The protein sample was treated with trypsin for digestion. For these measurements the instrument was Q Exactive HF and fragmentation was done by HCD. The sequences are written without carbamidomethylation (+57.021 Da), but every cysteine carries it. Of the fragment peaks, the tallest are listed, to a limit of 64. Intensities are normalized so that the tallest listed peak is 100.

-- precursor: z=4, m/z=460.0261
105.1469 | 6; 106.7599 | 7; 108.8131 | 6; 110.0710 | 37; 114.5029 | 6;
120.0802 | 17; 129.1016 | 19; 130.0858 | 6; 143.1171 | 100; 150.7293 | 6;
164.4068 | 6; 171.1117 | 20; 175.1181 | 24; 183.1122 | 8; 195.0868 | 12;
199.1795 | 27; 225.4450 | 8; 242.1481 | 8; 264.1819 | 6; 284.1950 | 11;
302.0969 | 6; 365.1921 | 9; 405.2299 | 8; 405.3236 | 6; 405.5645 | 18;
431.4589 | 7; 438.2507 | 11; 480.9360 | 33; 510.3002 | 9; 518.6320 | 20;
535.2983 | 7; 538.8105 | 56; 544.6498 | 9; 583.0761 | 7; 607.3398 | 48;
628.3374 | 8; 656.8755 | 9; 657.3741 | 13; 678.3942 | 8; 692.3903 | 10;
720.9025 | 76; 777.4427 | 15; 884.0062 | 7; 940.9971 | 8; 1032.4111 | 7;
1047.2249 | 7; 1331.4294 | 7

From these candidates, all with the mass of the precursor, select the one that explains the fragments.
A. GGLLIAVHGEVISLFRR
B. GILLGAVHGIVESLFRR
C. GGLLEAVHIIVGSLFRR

Choice B, GILLGAVHGIVESLFRR. Looking at matched b and y ions, we get 9 for A, 15 for B and 2 for C.

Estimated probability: 0.99
Interpreted peaks:
  175.1181 y(1)
  678.3942 y(5)
  510.3002 y(8)++
  538.8105 y(9)++
  607.3398 y(10)++
  405.2299 y(10)+++
  656.8755 y(11)++
  438.2507 y(11)+++
  692.3903 y(12)++
  720.9025 y(13)++
  480.9360 y(13)+++
  777.4427 y(14)++
  518.6320 y(14)+++
  171.1117 b(2)
  284.1950 b(3)
  143.1171 a(2)
  195.0868 internal HG
  242.1481 internal LGA
  365.1921 internal GAVH
  110.0710 immonium H
  120.0802 immonium F
  657.3741 y(11)++ 13C